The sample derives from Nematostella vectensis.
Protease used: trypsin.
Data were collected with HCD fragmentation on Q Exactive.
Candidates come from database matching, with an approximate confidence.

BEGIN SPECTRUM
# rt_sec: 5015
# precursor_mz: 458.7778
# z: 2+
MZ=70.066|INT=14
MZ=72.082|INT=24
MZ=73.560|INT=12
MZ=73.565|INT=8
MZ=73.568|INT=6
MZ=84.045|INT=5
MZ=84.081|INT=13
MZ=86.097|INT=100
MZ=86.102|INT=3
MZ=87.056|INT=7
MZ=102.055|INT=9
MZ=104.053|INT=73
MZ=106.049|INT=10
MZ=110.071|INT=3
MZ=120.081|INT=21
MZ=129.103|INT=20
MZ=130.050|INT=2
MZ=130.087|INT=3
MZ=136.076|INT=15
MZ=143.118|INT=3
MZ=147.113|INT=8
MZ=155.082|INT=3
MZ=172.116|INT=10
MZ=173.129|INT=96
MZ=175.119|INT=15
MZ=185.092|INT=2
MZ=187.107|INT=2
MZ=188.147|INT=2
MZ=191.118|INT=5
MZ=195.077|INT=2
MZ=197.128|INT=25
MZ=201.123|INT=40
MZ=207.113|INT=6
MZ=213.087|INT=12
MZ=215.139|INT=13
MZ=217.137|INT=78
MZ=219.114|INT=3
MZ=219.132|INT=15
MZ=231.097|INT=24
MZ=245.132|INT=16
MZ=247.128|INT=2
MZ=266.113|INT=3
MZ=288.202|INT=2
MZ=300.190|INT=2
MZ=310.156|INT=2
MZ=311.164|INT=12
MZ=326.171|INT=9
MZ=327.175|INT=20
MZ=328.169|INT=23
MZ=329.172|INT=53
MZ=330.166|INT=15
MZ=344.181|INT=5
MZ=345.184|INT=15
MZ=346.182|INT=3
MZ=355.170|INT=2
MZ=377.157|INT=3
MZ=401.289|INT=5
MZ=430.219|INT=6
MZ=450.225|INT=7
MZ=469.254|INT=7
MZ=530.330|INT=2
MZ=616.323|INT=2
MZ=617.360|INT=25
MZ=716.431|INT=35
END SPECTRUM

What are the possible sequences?
SIVSEIIR (prob. 0.99)

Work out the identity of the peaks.
immonium V (72.08); immonium E-H2O (84.05); immonium L/I (86.10); immonium E (102.06); a2 (173.13); y1 (175.12); b2 (201.12); y2 (288.20); b3 (300.19); internal-SEI (330.17); y3 (401.29); y4 (530.33); y5 (617.36); y6 (716.43)

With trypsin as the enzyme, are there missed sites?
No missed sites.

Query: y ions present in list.
y1, y2, y3, y4, y5 and y6.

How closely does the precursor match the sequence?
Calculation gives m/z 458.7767, hence an error of +2.3 ppm.